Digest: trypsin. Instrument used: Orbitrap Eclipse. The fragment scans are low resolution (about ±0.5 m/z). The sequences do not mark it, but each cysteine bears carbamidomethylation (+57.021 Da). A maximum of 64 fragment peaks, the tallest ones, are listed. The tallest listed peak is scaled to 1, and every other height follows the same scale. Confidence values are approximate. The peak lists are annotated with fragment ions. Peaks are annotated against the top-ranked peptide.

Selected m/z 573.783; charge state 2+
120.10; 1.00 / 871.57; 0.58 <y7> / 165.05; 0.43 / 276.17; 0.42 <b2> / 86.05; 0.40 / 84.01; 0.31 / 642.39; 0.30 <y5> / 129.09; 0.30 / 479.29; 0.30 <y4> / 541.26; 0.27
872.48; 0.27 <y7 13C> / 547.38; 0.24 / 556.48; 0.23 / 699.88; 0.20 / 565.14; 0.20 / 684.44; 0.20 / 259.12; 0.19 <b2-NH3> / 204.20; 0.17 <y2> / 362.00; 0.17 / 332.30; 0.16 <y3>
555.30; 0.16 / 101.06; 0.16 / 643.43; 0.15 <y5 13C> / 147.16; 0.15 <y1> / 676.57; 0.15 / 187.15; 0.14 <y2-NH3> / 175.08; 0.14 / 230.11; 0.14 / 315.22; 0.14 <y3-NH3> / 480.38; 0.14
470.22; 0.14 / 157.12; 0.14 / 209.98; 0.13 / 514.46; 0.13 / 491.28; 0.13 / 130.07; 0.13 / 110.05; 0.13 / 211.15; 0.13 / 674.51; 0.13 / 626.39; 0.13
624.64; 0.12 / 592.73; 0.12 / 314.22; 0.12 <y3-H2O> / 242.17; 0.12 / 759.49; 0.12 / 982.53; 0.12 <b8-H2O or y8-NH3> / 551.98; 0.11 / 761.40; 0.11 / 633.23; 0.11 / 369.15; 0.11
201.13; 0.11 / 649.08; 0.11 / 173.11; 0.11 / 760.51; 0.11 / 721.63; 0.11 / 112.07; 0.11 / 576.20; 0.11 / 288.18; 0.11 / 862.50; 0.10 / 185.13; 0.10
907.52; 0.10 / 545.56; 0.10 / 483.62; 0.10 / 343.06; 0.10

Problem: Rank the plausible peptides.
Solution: FQTQYFQGK
Est. probability: 0.99
Runners-up: none

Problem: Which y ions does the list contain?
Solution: y1, y2, y3, y4, y5 and y7.